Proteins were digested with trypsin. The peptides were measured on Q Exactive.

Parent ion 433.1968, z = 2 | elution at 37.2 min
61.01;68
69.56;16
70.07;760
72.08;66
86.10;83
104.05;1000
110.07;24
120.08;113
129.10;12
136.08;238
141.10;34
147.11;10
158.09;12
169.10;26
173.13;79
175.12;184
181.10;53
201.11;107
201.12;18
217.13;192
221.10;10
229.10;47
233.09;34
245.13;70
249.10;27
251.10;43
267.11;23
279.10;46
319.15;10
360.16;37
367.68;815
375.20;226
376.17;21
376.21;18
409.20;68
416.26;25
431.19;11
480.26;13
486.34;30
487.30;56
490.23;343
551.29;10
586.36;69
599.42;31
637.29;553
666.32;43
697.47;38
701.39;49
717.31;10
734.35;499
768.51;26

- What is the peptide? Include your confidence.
  MPFDAER
ID confidence: very strong
Other contenders: none found

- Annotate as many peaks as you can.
  70.07 = imm(P), 104.05 = imm(M), 120.08 = imm(F), 158.09 = y1-NH3, 175.12 = y1, 201.11 = a2, 217.13 = int. PF-CO, 229.10 = b2, 245.13 = int. PF, 319.15 = y5 2+, 360.16 = int. PFD, 367.68 = y6 2+, 375.20 = y3, 376.17 = b3, 431.19 = int. PFDA, 490.23 = y4, 637.29 = y5, 717.31 = y6-NH3, 734.35 = y6

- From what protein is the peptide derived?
  DNA-directed RNA polymerase subunit beta (rpoB, A0A9W6LR74, Methylocystis echinoides), residues 249 to 255 (not unique: other genes encoding it, 1).

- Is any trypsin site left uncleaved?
  No missed sites.

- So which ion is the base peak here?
  The m/z 104.05 peak is imm(M), meaning the immonium ion of methionine.

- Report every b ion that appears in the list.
  b2 and b3.